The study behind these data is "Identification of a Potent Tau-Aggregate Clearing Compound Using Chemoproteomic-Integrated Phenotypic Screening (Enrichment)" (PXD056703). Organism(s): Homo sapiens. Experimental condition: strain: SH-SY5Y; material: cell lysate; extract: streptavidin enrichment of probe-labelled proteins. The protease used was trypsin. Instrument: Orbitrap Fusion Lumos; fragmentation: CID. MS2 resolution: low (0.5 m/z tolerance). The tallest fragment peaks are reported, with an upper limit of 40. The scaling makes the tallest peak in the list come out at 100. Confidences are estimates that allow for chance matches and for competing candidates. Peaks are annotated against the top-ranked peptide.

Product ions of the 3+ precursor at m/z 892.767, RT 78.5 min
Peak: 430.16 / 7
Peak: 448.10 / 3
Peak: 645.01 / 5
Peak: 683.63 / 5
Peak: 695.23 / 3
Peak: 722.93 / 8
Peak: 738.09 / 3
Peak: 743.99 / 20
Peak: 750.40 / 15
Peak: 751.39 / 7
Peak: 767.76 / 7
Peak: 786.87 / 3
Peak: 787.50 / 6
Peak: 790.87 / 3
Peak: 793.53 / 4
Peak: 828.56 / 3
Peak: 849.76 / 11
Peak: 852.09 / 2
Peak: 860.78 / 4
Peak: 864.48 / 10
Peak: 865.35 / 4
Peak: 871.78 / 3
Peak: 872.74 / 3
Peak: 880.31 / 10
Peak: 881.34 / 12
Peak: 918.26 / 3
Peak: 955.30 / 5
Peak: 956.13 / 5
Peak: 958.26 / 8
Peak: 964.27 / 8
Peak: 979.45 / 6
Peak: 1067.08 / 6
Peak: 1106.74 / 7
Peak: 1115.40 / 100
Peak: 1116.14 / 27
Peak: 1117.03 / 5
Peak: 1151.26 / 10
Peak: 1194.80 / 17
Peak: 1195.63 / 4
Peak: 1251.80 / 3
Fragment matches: 750.40 is y4+, 864.48 is y5+, 979.45 is y6+, 645.01 is y9++, 722.93 is y10++, 786.87 is y11++, 880.31 is y12++, 958.26 is y14++, 1115.40 is y17++, 448.10 is b4+, 918.26 is b9+, 849.76 is b15++, 430.16 is b4-H2O+, 751.39 is y4+ isotope, 865.35 is y5+ isotope
Proposed sequence: C[Carbamidomethyl]ESAPGC[Carbamidomethyl]GVWQRPVIDNPNYK[TMT6plex]
Confidence in the match: 0.99
Monoisotopic mass: 2675.2787 Da; Explained intensity: 53%; Bonds covered: 9 of 20; From protein: Calnexin (CANX, P27824); Location: 360-380; Taxon: Homo sapiens; Observed mass: 2675.279 Da; Order taken from the database: C1-A4, P5-C7, G8-V9, P13-I15, P18-K21